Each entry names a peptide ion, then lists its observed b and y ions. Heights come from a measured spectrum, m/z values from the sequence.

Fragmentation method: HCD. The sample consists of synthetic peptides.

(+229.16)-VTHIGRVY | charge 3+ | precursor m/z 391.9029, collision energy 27
182.081 ... 5.0 y(1)
281.150 ... 2.0 y(2)
284.176 ... 30.0 b(3)^2
304.182 ... 6.0 y(5)^2
329.239 ... 11.0 b(1)
340.718 ... 2.0 b(4)^2
372.711 ... 6.0 y(6)^2
423.235 ... 3.0 y(7)^2
430.286 ... 53.0 b(2)
447.280 ... 2.0 b(6)^2
494.272 ... 100.0 y(4)
496.814 ... 2.0 b(7)^2
567.345 ... 46.0 b(3)
607.356 ... 91.0 y(5)
744.415 ... 4.0 y(6)
845.463 ... 2.0 y(7)

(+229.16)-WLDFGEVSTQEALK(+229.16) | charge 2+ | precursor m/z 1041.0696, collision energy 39
376.276 ... 73.0 y(1)
416.250 ... 68.0 b(1)
489.360 ... 31.0 y(2)
529.334 ... 29.0 b(2)
560.397 ... 38.0 y(3)
644.361 ... 100.0 b(3)
689.440 ... 17.0 y(4)
791.429 ... 16.0 b(4)
817.498 ... 11.0 y(5)
848.450 ... 15.0 b(5)
918.546 ... 9.0 y(6)
977.493 ... 40.0 b(6)
1005.578 ... 22.0 y(7)
1076.561 ... 19.0 b(7)
1104.646 ... 8.0 y(8)
1163.593 ... 7.0 b(8)
1233.689 ... 3.0 y(9)
1264.641 ... 3.0 b(9)
1290.710 ... 9.0 y(10)
1392.700 ... 3.0 b(10)
1437.779 ... 7.0 y(11)
1521.742 ... 5.0 b(11)
1552.806 ... 3.0 y(12)
1592.779 ... 3.0 b(12)
1665.890 ... 2.0 y(13)

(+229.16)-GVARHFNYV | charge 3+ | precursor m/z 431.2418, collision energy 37
118.086 ... 16.0 y(1)
281.150 ... 9.0 y(2)
287.192 ... 7.0 b(1)
307.203 ... 44.0 b(4)^2
375.732 ... 77.0 b(5)^2
386.260 ... 12.0 b(2)
449.266 ... 34.0 b(6)^2
457.297 ... 9.0 b(3)
506.288 ... 100.0 b(7)^2
587.820 ... 2.0 b(8)^2
613.398 ... 17.0 b(4)
750.457 ... 1.0 b(5)
1011.569 ... 1.0 b(7)

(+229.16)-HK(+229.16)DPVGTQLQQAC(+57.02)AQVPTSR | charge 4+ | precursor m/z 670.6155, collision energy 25
230.629 ... 8.3 y(4)^2
420.261 ... 16.7 b(3)^2
441.259 ... 16.7 b(8)^3
459.727 ... 8.3 y(8)^2
460.251 ... 100.0 y(4)
478.954 ... 16.7 b(9)^3
521.640 ... 41.7 b(10)^3
559.320 ... 25.0 y(5)
564.326 ... 83.3 b(11)^3
588.005 ... 66.7 b(12)^3
641.349 ... 16.7 b(13)^3
661.385 ... 50.0 b(8)^2
665.028 ... 16.7 b(14)^3
687.378 ... 33.3 y(6)
707.714 ... 33.3 b(15)^3
717.927 ... 58.3 b(9)^2
740.737 ... 25.0 b(16)^3
758.416 ... 41.7 y(7)
781.956 ... 58.3 b(10)^2
845.986 ... 33.3 b(11)^2
881.504 ... 41.7 b(12)^2
918.446 ... 66.7 y(8)
961.520 ... 8.3 b(13)^2
989.483 ... 41.7 y(9)
997.038 ... 16.7 b(14)^2
1117.542 ... 25.0 y(10)

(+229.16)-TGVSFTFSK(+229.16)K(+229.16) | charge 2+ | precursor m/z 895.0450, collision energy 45
331.218 ... 40.0 b(1)
376.276 ... 78.0 y(1)
388.239 ... 100.0 b(2)
487.308 ... 54.0 b(3)
574.340 ... 51.0 b(4)
721.408 ... 18.0 b(5)
733.534 ... 21.0 y(2)
820.566 ... 26.0 y(3)
822.456 ... 20.0 b(6)
967.634 ... 18.0 y(4)
1056.556 ... 10.0 b(8)
1068.682 ... 14.0 y(5)
1302.782 ... 10.0 y(7)

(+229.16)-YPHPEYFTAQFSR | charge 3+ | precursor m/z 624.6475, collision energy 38
175.119 ... 13.0 y(1)
262.151 ... 4.0 y(2)
314.176 ... 28.0 b(3)^2
362.703 ... 3.0 b(4)^2
393.234 ... 100.0 b(1)
409.219 ... 6.0 y(3)
427.224 ... 43.0 b(5)^2
490.286 ... 28.0 b(2)
508.756 ... 12.0 b(6)^2
510.251 ... 1.0 y(8)^2
537.278 ... 7.0 y(4)
582.290 ... 3.0 b(7)^2
608.315 ... 20.0 y(5)
623.299 ... 4.0 y(10)^2
627.345 ... 89.0 b(3)
668.332 ... 1.0 b(9)^2
709.363 ... 35.0 y(6)
853.441 ... 1.0 b(5)
856.431 ... 31.0 y(7)
1019.495 ... 36.0 y(8)
1148.537 ... 14.0 y(9)
1245.590 ... 9.0 y(10)

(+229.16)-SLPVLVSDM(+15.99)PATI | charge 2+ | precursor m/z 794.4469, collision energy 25
233.150 ... 13.0 y(2)
401.239 ... 72.0 y(4)
430.286 ... 13.0 b(2)
548.275 ... 5.0 y(5)
626.407 ... 19.0 b(4)
663.302 ... 1.0 y(6)
739.492 ... 34.0 b(5)
750.334 ... 8.0 y(7)
838.560 ... 100.0 b(6)
849.402 ... 3.0 y(8)
925.592 ... 12.0 b(7)
962.486 ... 2.0 y(9)
1040.619 ... 24.0 b(8)
1158.608 ... 1.0 y(11)
1187.654 ... 85.0 b(9)
1355.744 ... 2.0 b(11)

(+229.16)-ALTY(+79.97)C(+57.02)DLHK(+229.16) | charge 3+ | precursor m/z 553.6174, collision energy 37
257.171 ... 100.0 y(2)^2
301.207 ... 14.0 b(1)
313.713 ... 25.0 y(3)^2
371.226 ... 2.0 y(4)^2
376.276 ... 93.0 y(1)
414.291 ... 19.0 b(2)
451.242 ... 3.0 y(5)^2
513.335 ... 57.0 y(2)
515.339 ... 28.0 b(3)
572.757 ... 3.0 y(6)^2
623.280 ... 6.0 y(7)^2
626.419 ... 8.0 y(3)
642.288 ... 4.0 b(8)^2
679.823 ... 4.0 y(8)^2
758.369 ... 11.0 b(4)
901.476 ... 3.0 y(5)
918.399 ... 3.0 b(5)
1033.426 ... 36.0 b(6)
1146.510 ... 8.0 b(7)